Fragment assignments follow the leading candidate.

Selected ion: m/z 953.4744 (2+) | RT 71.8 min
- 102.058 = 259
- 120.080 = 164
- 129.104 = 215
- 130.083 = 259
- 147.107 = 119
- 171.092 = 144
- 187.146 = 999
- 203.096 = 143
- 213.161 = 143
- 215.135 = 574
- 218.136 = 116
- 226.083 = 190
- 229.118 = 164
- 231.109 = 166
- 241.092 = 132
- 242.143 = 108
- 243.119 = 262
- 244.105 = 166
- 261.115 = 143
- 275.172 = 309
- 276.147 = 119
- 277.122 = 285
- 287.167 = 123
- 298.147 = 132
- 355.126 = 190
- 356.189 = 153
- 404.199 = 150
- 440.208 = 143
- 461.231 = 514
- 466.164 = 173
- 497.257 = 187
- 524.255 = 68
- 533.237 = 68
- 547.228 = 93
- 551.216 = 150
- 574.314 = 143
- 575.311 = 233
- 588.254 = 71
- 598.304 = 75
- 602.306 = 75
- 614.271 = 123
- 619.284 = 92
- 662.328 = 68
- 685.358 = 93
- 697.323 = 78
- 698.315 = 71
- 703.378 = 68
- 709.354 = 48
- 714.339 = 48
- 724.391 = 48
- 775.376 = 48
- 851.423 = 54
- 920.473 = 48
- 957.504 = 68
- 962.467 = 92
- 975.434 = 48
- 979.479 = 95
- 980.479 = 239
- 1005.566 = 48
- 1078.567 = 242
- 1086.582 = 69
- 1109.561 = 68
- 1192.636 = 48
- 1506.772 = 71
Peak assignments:
* 120.08 = imm F
* 130.08 = y1-NH3
* 187.15 = a2
* 215.14 = b2
* 275.17 = y3
* 356.19 = int. NQL
* 461.23 = y5
* 574.31 = y6
* 685.36 = y7-H2O
* 697.32 = b6-H2O
* 979.48 = y9
Shortlist: {"TLEENQLVEFEIGEGAK": "90%"}
Modifications: none
Formula: C83H132N20O31
Monoisotopic mass: 1904.9367 Da
Matched intensity: 34%
Backbone bonds with an ion: 5 of 16
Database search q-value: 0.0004
Protein: Probable cold shock protein A (Cgl0308, Q8NTJ9)
Protein positions: 41-57

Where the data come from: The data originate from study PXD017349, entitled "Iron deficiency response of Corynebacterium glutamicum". The biological material was derived from Corynebacterium glutamicum ATCC 13032. Sample details: strain: ATCC 13032; genotype: wild type; material: cells; medium: glucose minimal medium; time: late exponential phase; treatment: regular iron; dose: 36 µM iron. Peptides were generated by digestion with trypsin. These spectra were measured on TripleTOF 6600.